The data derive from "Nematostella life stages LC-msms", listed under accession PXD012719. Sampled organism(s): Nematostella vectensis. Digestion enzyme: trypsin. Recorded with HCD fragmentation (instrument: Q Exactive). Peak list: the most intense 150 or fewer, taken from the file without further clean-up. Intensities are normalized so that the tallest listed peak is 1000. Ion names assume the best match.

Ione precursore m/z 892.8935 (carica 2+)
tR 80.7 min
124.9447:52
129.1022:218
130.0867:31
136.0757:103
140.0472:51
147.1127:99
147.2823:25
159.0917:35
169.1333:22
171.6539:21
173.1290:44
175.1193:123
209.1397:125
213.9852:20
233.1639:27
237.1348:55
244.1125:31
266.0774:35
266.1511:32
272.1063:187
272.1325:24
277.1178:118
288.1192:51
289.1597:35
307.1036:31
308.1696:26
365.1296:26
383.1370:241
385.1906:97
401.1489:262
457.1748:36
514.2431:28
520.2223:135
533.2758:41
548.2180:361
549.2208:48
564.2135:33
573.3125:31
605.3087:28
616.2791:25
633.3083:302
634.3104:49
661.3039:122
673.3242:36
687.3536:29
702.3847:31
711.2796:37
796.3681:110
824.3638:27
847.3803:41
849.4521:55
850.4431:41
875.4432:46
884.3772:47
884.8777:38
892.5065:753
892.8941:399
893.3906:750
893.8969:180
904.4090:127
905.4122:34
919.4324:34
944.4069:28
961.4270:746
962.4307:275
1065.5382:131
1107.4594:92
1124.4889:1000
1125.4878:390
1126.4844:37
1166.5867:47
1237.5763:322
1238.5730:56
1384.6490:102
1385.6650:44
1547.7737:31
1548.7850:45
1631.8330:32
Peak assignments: y1 +R (175.12); y2 +N (289.16); y5 +GNL (573.31); y6 +N (687.35); y7 +C[Carbamidomethyl] (847.38); y8 +G (904.41); y9 +G (961.43); y10 +Y (1124.49); y11 +I (1237.58); y12 +F (1384.65); b2 +C[Pyro-carbamidomethyl]K (272.11); b3 +E (401.15); b4 +F (548.22); b5 +I (661.30); b6 +Y (824.36); y2-17 (272.13); y9-17 (944.41); y10-17 (1107.46); b3-18 (383.14); a2 (244.11); a4 (520.22); a5 (633.31); a6 (796.37); precursor-17(2+) (884.38); precursor(2+) (892.89); EF internal (277.12); immonium Y (136.08); b4+i (549.22); a5+i (634.31); precursor-17(2+)+i (884.88); precursor(2+)+i (893.39); precursor(2+)+2i (893.90); y8+i (905.41); y9+i (962.43); y10+i (1125.49); y10+2i (1126.48); y11+i (1238.57)
Sequence: C[Pyro-carbamidomethyl]KEFIYGGC[Carbamidomethyl]NGNLNR
Estimated probability: 75%